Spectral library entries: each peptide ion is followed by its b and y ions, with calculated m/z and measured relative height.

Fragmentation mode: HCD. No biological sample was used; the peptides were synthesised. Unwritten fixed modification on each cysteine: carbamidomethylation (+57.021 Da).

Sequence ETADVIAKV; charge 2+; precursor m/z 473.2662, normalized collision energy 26
118.086	11	y(1)
231.098	13	b(2)
246.181	47	y(2)
265.189	3	y(5) 2+
317.218	69	y(3)
358.221	4	y(7) 2+
408.745	4	y(8) 2+
417.162	4	b(4)
430.302	100	y(4)
516.230	4	b(5)
529.371	45	y(5)
629.314	2	b(6)
644.398	46	y(6)
700.351	2	b(7)
715.435	53	y(7)
816.483	8	y(8)

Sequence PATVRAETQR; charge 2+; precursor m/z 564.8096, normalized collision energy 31
169.097	37	b(2)
175.119	100	y(1)
270.145	20	b(3)
303.178	10	y(2)
404.225	78	y(3)
413.725	9	b(8) 2+
430.241	11	y(7) 2+
477.754	11	b(9) 2+
480.765	18	y(8) 2+
516.283	24	y(9) 2+
525.314	18	b(5)
604.305	42	y(5)
725.394	50	b(7)
954.500	51	b(9)

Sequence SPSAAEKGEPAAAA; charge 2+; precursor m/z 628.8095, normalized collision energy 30
161.092	48	y(2)
185.092	26	b(2)
232.129	13	y(3)
272.124	11	b(3)
343.161	14	b(4)
400.219	27	y(5)
414.198	14	b(5)
429.204	4	b(9) 2+
477.730	12	b(10) 2+
513.249	39	b(11) 2+
543.241	11	b(6)
548.767	100	b(12) 2+
584.286	45	b(13) 2+
585.293	5	y(13) 2+
586.283	5	y(7)
671.336	4	b(7)
714.378	5	y(8)
728.357	4	b(8)
843.421	10	y(9)
857.400	45	b(9)
914.458	16	y(10)
985.495	9	y(11)
1025.490	25	b(11)
1072.527	13	y(12)
1096.527	36	b(12)